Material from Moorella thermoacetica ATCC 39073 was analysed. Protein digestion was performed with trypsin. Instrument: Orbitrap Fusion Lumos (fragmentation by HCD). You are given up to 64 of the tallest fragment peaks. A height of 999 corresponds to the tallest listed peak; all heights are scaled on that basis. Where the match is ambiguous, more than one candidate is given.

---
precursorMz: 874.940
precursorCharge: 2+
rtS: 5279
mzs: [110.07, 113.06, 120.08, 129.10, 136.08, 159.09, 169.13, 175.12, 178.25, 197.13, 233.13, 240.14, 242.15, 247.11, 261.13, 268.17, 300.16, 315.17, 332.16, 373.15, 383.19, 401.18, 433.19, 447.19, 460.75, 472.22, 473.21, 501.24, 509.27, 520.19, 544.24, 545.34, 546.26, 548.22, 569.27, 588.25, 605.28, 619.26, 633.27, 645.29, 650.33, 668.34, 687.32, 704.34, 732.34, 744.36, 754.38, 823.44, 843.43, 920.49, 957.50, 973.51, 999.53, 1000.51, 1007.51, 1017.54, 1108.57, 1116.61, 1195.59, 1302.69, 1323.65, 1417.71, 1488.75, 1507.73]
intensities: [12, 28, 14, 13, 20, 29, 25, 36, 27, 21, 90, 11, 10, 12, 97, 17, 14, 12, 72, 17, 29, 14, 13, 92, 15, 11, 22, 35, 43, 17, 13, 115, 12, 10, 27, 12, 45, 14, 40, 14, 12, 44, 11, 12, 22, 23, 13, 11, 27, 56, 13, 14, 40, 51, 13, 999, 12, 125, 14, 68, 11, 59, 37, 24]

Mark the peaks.
136.08 imm. Y | 159.09 imm. W | 175.12 y1 | 197.13 b2-CH4SO | 233.13 a2 | 261.13 b2 | 268.17 b3-CH4SO | 300.16 LAD internal | 332.16 b3 | 373.15 ADW internal | 383.19 b4-CH4SO | 401.18 DWV internal | 447.19 b4 | 460.75 y8++ | 472.22 ADWV internal | 473.21 PPYD internal | 509.27 y9++ | 544.24 PPYDA internal | 545.34 y5 | 569.27 b5-CH4SO | 605.28 a5 | 633.27 b5 | 645.29 PPYDAT internal | 668.34 b6-CH4SO | 704.34 a6 | 732.34 b6 | 823.44 y7 | 920.49 y8 | 999.53 y9-H2O | 1000.51 y9-NH3 | 1017.54 y9 | 1116.61 y10 | 1302.69 y11 | 1417.71 y12 | 1488.75 y13

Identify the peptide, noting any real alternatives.
1. M(ox)LADWVPPYDATVVR	confident, 99%

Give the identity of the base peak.
The peak at m/z 1017.54 is y9: the last 9 residues (PPYDATVVR), charge 1+.

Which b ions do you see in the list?
b2, b3, b4, b5 and b6.

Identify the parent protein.
Glutamyl-tRNA(Gln) amidotransferase subunit A (gatA, Q2RGY4), residues 95 to 109 (other genes whose proteins hold it: 1).